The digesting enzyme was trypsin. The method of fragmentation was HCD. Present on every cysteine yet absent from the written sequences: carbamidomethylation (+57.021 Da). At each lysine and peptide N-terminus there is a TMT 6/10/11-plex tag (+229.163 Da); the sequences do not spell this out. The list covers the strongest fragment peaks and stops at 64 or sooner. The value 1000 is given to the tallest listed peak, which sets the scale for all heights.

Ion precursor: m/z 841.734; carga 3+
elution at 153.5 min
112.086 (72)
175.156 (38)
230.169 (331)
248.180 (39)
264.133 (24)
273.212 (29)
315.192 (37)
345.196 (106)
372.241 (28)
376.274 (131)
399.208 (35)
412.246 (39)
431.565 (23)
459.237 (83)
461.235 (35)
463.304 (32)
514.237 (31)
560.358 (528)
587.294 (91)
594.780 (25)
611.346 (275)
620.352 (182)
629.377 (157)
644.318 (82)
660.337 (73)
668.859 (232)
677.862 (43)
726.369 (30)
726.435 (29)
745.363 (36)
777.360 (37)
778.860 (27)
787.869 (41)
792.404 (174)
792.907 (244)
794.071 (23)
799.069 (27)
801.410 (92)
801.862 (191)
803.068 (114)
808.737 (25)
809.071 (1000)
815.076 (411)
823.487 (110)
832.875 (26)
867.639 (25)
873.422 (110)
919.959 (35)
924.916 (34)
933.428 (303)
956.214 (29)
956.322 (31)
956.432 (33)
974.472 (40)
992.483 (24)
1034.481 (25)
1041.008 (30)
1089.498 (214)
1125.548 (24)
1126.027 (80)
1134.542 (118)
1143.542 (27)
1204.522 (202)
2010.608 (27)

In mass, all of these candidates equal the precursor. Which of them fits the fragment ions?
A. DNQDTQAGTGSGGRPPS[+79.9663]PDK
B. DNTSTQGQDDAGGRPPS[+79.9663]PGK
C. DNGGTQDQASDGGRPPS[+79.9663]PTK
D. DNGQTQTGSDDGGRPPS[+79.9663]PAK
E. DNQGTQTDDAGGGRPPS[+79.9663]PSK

The answer is E. A count of matched b and y ions gives 5 for A, 3 for B, 3 for C, 7 for D and 15 for E.

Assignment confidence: very strong
Matched peaks:
mz,ion
809.071,precursor-H3PO4+++
560.358,y3
230.169,intact tag
933.428,b17-H3PO4++
611.346,y11-H3PO4++
668.859,y12-H3PO4++
1089.498,b8
1204.522,b9
801.862,b14++
629.377,y4-H3PO4
376.274,y1
873.422,b6
823.487,y6-H3PO4
345.196,b1
587.294,b3
459.237,b2
644.318,b4
660.337,y11++
112.086,imm R-NH3
974.472,b7
412.246,y6-H3PO4++
315.192,y4-H3PO4++
745.363,b5
461.235,y6++
919.959,y17-H3PO4++
463.304,y2
726.369,y13-H3PO4++
1041.008,y19-H3PO4++
726.435,y5-H3PO4